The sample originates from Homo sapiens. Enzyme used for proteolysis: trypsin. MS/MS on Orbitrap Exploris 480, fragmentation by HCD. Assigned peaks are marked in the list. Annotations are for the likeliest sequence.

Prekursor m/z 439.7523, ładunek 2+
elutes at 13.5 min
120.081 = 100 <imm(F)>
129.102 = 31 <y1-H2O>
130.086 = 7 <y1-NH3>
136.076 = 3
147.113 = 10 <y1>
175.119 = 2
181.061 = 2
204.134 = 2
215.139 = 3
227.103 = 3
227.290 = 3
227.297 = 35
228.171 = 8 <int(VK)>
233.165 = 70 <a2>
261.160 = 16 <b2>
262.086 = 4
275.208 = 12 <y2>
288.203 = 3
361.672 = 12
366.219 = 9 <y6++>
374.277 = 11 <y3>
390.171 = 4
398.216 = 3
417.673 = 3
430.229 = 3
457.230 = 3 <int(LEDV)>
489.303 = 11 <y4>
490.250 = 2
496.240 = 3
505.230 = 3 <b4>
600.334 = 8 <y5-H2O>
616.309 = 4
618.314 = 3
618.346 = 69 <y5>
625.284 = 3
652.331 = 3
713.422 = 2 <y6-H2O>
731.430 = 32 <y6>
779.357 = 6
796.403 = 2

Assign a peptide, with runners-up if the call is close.
  FLEDVKK	99%

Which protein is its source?
Alpha-1-antitrypsin (SERPINA1, P01009), residues 154 to 160.

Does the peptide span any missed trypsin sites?
Cleavage was missed after K6, for a total of 1.